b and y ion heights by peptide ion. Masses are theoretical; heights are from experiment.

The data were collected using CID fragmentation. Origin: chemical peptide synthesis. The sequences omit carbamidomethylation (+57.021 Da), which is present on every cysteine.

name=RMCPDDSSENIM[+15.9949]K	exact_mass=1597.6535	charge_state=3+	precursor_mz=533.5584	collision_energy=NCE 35
|#|mass|height|annotation|
|:---|:---|:---|:---|
|1|204.120|0.01|y3(2+)|
|2|224.593|0.01|b3(2+)|
|3|261.141|0.01|y4(2+)|
|4|273.120|0.01|b4(2+)|
|5|288.149|0.09|b2|
|6|294.148|0.17|y2|
|7|330.633|0.12|b5(2+)|
|8|369.179|0.28|y6(2+)|
|9|407.232|0.09|y3|
|10|412.695|0.30|y7(2+)|
|11|448.180|0.62|b3|
|12|470.208|0.15|y8(2+)|
|13|475.179|0.23|b8(2+)|
|14|539.700|0.06|b9(2+)|
|15|545.232|0.01|b4|
|16|576.248|0.21|y10(2+)|
|17|596.721|0.09|b10(2+)|
|18|650.318|0.49|y5|
|19|653.264|0.28|b11(2+)|
|20|656.263|0.04|y11(2+)|
|21|660.259|0.16|b5|
|22|721.783|0.02|y12(2+)|
|23|726.781|1.00|b12(2+)|
|24|737.350|0.43|y6|
|25|775.286|0.21|b6|
|26|824.382|0.14|y7|
|27|862.318|0.13|b7|
|28|939.409|0.08|y8|
|29|949.350|0.03|b8|
|30|1054.436|0.01|y9|
|31|1078.393|0.01|b9|
|32|1151.489|0.01|y10|
|33|1192.436|0.01|b10|

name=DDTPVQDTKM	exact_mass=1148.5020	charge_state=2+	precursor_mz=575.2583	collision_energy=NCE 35
|#|mass|height|annotation|
|:---|:---|:---|:---|
|1|231.061|0.11|b2|
|2|278.153|0.15|y2|
|3|311.647|0.01|y5(2+)|
|4|332.109|0.30|b3|
|5|361.181|0.01|y6(2+)|
|6|379.201|0.18|y3|
|7|409.707|0.20|y7(2+)|
|8|429.162|0.01|b4|
|9|460.231|0.39|y8(2+)|
|10|494.228|0.21|y4|
|11|500.733|0.10|b9(2+)|
|12|517.745|0.03|y9(2+)|
|13|528.230|0.22|b5|
|14|622.286|0.33|y5|
|15|656.289|0.18|b6|
|16|721.355|0.04|y6|
|17|771.316|0.11|b7|
|18|818.408|1.00|y7|
|19|872.363|0.27|b8|
|20|919.455|0.17|y8|
|21|1000.458|0.39|b9|
|22|1034.482|0.01|y9|

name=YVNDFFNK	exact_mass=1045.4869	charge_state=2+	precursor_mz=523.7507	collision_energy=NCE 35
|#|mass|height|annotation|
|:---|:---|:---|:---|
|1|147.113|0.01|y1|
|2|261.156|0.02|y2|
|3|263.139|0.21|b2|
|4|278.150|0.01|y4(2+)|
|5|335.663|0.01|y5(2+)|
|6|377.182|0.04|b3|
|7|392.685|0.01|y6(2+)|
|8|408.224|0.04|y3|
|9|442.219|0.01|y7(2+)|
|10|492.209|0.05|b4|
|11|555.293|0.06|y4|
|12|639.277|0.03|b5|
|13|670.320|0.08|y5|
|14|784.362|1.00|y6|
|15|786.346|0.04|b6|
|16|883.431|0.05|y7|
|17|900.389|0.02|b7|

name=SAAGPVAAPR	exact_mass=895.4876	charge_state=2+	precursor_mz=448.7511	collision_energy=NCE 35
|#|mass|height|annotation|
|:---|:---|:---|:---|
|1|159.076|0.14|b2|
|2|175.119|0.01|y1|
|3|230.114|0.14|b3|
|4|257.161|0.01|y5(2+)|
|5|272.172|0.19|y2|
|6|287.135|0.23|b4|
|7|305.687|0.47|y6(2+)|
|8|334.198|0.14|y7(2+)|
|9|343.209|0.30|y3|
|10|369.716|1.00|y8(2+)|
|11|384.188|0.01|b5|
|12|405.235|0.03|y9(2+)|
|13|414.246|0.22|y4|
|14|483.256|0.07|b6|
|15|513.314|0.04|y5|
|16|554.293|0.11|b7|
|17|610.367|0.57|y6|
|18|625.330|0.08|b8|
|19|667.389|0.38|y7|
|20|722.383|0.01|b9|
|21|738.426|0.33|y8|
|22|809.463|0.01|y9|

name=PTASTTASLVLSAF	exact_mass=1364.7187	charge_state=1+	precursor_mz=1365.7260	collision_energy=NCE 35
|#|mass|height|annotation|
|:---|:---|:---|:---|
|1|559.272|0.12|b6|
|2|717.341|0.05|b8|
|3|830.425|0.22|b9|
|4|929.494|0.70|b10|
|5|1042.578|0.98|b11|
|6|1129.610|0.86|b12|
|7|1200.647|1.00|b13|

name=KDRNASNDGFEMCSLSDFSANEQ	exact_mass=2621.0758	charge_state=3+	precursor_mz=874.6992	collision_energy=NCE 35
|#|mass|height|annotation|
|:---|:---|:---|:---|
|1|244.129|0.01|b2|
|2|276.119|0.01|y2|
|3|293.159|0.01|b5(2+)|
|4|390.162|0.04|y3|
|5|393.696|0.01|b7(2+)|
|6|400.230|0.01|b3|
|7|451.210|0.07|b8(2+)|
|8|461.199|0.02|y4|
|9|479.720|0.01|b9(2+)|
|10|514.273|0.01|b4|
|11|548.231|0.04|y5|
|12|553.255|0.14|b10(2+)|
|13|585.310|0.02|b5|
|14|617.776|0.24|b11(2+)|
|15|683.296|0.26|b12(2+)|
|16|695.299|0.05|y6|
|17|763.312|0.26|b13(2+)|
|18|786.385|0.01|b7|
|19|806.828|0.07|b14(2+)|
|20|810.326|0.05|y7|
|21|863.370|0.49|b15(2+)|
|22|897.358|0.10|y8|
|23|901.412|0.03|b8|
|24|906.886|0.17|b16(2+)|
|25|958.434|0.01|b9|
|26|964.399|0.18|b17(2+)|
|27|1010.443|0.05|y9|
|28|1037.933|0.34|b18(2+)|
|29|1081.449|0.24|b19(2+)|
|30|1097.475|0.07|y10|
|31|1105.502|0.01|b10|
|32|1116.968|0.45|b20(2+)|
|33|1173.989|0.44|b21(2+)|
|34|1189.984|0.01|y21(2+)|
|35|1234.545|0.01|b11|
|36|1238.511|1.00|b22(2+)|
|37|1247.498|0.02|y22(2+)|
|38|1257.505|0.07|y11|
|39|1388.546|0.05|y12|
|40|1517.588|0.03|y13|
|41|1664.657|0.01|y14|
|42|1721.678|0.01|y15|
|43|1836.705|0.01|y16|
|44|1927.791|0.01|b17|
|45|1950.748|0.01|y17|

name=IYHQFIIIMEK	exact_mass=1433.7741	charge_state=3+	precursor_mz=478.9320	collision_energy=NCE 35
|#|mass|height|annotation|
|:---|:---|:---|:---|
|1|147.113|0.10|y1|
|2|204.102|0.01|y3(2+)|
|3|260.644|0.12|y4(2+)|
|4|276.155|0.03|y2|
|5|277.155|0.04|b2|
|6|317.186|0.15|y5(2+)|
|7|345.174|0.09|b5(2+)|
|8|401.716|0.51|b6(2+)|
|9|407.196|0.72|y3|
|10|414.214|0.11|b3|
|11|447.262|0.24|y7(2+)|
|12|458.258|0.42|b7(2+)|
|13|511.291|0.05|y8(2+)|
|14|514.800|0.08|b8(2+)|
|15|520.280|0.77|y4|
|16|542.272|0.07|b4|
|17|579.821|0.17|y9(2+)|
|18|633.364|1.00|y5|
|19|644.842|0.07|b10(2+)|
|20|661.352|0.29|y10(2+)|
|21|689.341|0.55|b5|
|22|746.448|0.27|y6|
|23|802.425|0.38|b6|
|24|915.509|0.11|b7|
|25|1021.575|0.01|y8|
|26|1028.593|0.01|b8|
|27|1159.633|0.01|b9|

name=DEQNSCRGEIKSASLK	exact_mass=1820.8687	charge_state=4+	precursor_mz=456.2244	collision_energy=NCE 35
|#|mass|height|annotation|
|:---|:---|:---|:---|
|1|147.113|0.01|y1|
|2|174.118|0.01|y3(2+)|
|3|211.803|0.01|y6(3+)|
|4|245.077|0.08|b2|
|5|253.153|0.01|y5(2+)|
|6|260.197|0.01|y2|
|7|292.511|0.01|y8(3+)|
|8|317.200|0.01|y6(2+)|
|9|347.229|0.01|y3|
|10|363.552|0.02|y10(3+)|
|11|373.135|0.01|b3|
|12|373.742|0.12|y7(2+)|
|13|418.266|0.03|y4|
|14|439.867|0.05|b11(3+)|
|15|445.675|0.09|b7(2+)|
|16|445.906|0.09|y12(3+)|
|17|466.774|0.01|y9(2+)|
|18|474.185|0.01|b8(2+)|
|19|483.921|0.33|y13(3+)|
|20|487.178|0.03|b4|
|21|505.298|0.04|y5|
|22|526.607|1.00|y14(3+)|
|23|538.707|0.04|b9(2+)|
|24|544.825|0.03|y10(2+)|
|25|559.262|0.02|b15(3+)|
|26|569.621|0.03|y15(3+)|
|27|595.249|0.04|b10(2+)|
|28|633.393|0.01|y6|
|29|659.296|0.01|b11(2+)|
|30|668.356|0.01|y12(2+)|
|31|725.378|0.01|y13(2+)|
|32|734.241|0.01|b6|
|33|738.331|0.01|b13(2+)|
|34|746.477|0.01|y7|
|35|781.847|0.01|b14(2+)|
|36|838.389|0.01|b15(2+)|
|37|853.928|0.01|y15(2+)|
|38|890.342|0.01|b7|
|39|932.541|0.01|y9|
|40|947.364|0.01|b8|
|41|1076.406|0.01|b9|
|42|1189.490|0.01|b10|

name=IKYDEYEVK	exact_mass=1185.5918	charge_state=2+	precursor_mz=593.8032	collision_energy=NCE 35
|#|mass|height|annotation|
|:---|:---|:---|:---|
|1|242.186|0.10|b2|
|2|246.181|0.08|y2|
|3|375.224|0.01|y3|
|4|405.250|0.05|b3|
|5|471.216|0.01|b7(2+)|
|6|473.214|0.01|y7(2+)|
|7|520.277|0.05|b4|
|8|537.261|0.34|y8(2+)|
|9|538.287|0.07|y4|
|10|649.319|0.04|b5|
|11|667.330|0.08|y5|
|12|782.357|0.15|y6|
|13|812.383|0.01|b6|
|14|941.425|0.16|b7|
|15|945.420|1.00|y7|
|16|1040.494|0.06|b8|
|17|1073.515|0.02|y8|

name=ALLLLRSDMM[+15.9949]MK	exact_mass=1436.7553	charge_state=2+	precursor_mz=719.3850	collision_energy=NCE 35
|#|mass|height|annotation|
|:---|:---|:---|:---|
|1|278.153|0.08|y2|
|2|298.213|0.09|b3|
|3|384.261|0.01|b7(2+)|
|4|411.297|0.06|b4|
|5|425.189|0.06|y3|
|6|507.294|0.02|b9(2+)|
|7|514.240|0.02|y8(2+)|
|8|524.381|0.06|b5|
|9|556.229|0.49|y4|
|10|570.782|0.08|y9(2+)|
|11|580.812|0.04|b10(2+)|
|12|627.324|0.17|y10(2+)|
|13|671.256|0.03|y5|
|14|680.482|0.12|b6|
|15|758.288|0.10|y6|
|16|767.514|0.03|b7|
|17|882.541|1.00|b8|
|18|914.389|0.08|y7|
|19|1013.581|0.20|b9|
|20|1027.473|0.10|y8|
|21|1140.557|0.07|y9|
|22|1160.617|0.23|b10|
|23|1253.641|0.03|y10|
|24|1291.657|0.20|b11|

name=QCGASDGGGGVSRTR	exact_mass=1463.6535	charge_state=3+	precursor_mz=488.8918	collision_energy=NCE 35
|#|mass|height|annotation|
|:---|:---|:---|:---|
|1|175.119|0.01|y1|
|2|260.154|0.01|y4(2+)|
|3|276.167|0.01|y2|
|4|289.096|0.04|b2|
|5|338.198|0.01|y6(2+)|
|6|346.118|0.01|b3|
|7|366.709|0.03|y7(2+)|
|8|395.220|0.05|y8(2+)|
|9|417.155|0.01|b4|
|10|423.731|0.52|y9(2+)|
|11|432.268|0.01|y3|
|12|481.244|0.30|y10(2+)|
|13|504.187|0.01|b5|
|14|519.300|0.01|y4|
|15|524.760|1.00|y11(2+)|
|16|560.279|0.20|y12(2+)|
|17|588.789|0.95|y13(2+)|
|18|618.368|0.01|y5|
|19|619.214|0.02|b6|
|20|645.778|0.01|b14(2+)|
|21|668.805|0.05|y14(2+)|
|22|675.390|0.01|y6|
|23|676.236|0.01|b7|
|24|733.257|0.01|b8|
|25|847.300|0.01|b10|

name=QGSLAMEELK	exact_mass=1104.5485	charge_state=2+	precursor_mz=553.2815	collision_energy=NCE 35
|#|mass|height|annotation|
|:---|:---|:---|:---|
|1|186.087|0.03|b2|
|2|260.197|0.13|y2|
|3|273.119|0.03|b3|
|4|325.165|0.01|y5(2+)|
|5|360.683|0.01|y6(2+)|
|6|386.203|0.02|b4|
|7|389.239|0.09|y3|
|8|417.225|0.04|y7(2+)|
|9|457.241|0.02|b5|
|10|460.742|0.06|y8(2+)|
|11|489.252|0.01|y9(2+)|
|12|518.282|0.43|y4|
|13|588.281|0.01|b6|
|14|649.323|1.00|y5|
|15|717.324|0.02|b7|
|16|720.360|0.65|y6|
|17|833.444|0.10|y7|
|18|846.366|0.05|b8|
|19|920.476|0.11|y8|
|20|959.450|0.03|b9|
|21|977.497|0.03|y9|

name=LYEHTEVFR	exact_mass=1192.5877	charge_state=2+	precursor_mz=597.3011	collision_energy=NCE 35
|#|mass|height|annotation|
|:---|:---|:---|:---|
|1|175.119|0.05|y1|
|2|272.132|0.01|b4(2+)|
|3|275.653|0.01|y4(2+)|
|4|277.155|0.26|b2|
|5|322.187|0.16|y2|
|6|326.177|0.01|y5(2+)|
|7|387.177|0.01|b6(2+)|
|8|394.706|0.51|y6(2+)|
|9|406.197|0.09|b3|
|10|421.256|0.22|y3|
|11|436.711|0.01|b7(2+)|
|12|459.227|0.49|y7(2+)|
|13|510.245|0.01|b8(2+)|
|14|540.759|0.82|y8(2+)|
|15|543.256|0.27|b4|
|16|550.298|0.38|y4|
|17|644.304|0.15|b5|
|18|651.346|0.93|y5|
|19|773.346|0.14|b6|
|20|788.405|0.93|y6|
|21|872.415|0.12|b7|
|22|917.448|1.00|y7|
|23|1019.483|0.12|b8|
|24|1080.511|0.04|y8|

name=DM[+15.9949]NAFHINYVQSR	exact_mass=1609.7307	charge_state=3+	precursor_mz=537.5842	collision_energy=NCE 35
|#|mass|height|annotation|
|:---|:---|:---|:---|
|1|175.119|0.01|y1|
|2|195.608|0.01|y3(2+)|
|3|245.143|0.02|y4(2+)|
|4|262.151|0.03|y2|
|5|263.070|0.10|b2|
|6|326.674|0.01|y5(2+)|
|7|366.642|0.02|b6(2+)|
|8|377.113|0.03|b3|
|9|383.696|0.01|y6(2+)|
|10|390.210|0.19|y3|
|11|423.184|0.05|b7(2+)|
|12|440.238|0.04|y7(2+)|
|13|448.150|0.09|b4|
|14|480.206|0.07|b8(2+)|
|15|489.278|0.14|y4|
|16|508.767|0.09|y8(2+)|
|17|561.737|0.07|b9(2+)|
|18|582.301|0.24|y9(2+)|
|19|595.218|0.01|b5|
|20|611.271|0.02|b10(2+)|
|21|617.820|0.18|y10(2+)|
|22|652.341|0.09|y5|
|23|674.841|1.00|y11(2+)|
|24|675.301|1.00|b11(2+)|
|25|718.817|0.01|b12(2+)|
|26|732.277|0.04|b6|
|27|748.359|0.01|y12(2+)|
|28|766.384|0.07|y6|
|29|845.361|0.02|b7|
|30|879.468|0.02|y7|
|31|959.404|0.01|b8|
|32|1016.527|0.01|y8|
|33|1122.467|0.01|b9|
|34|1221.536|0.01|b10|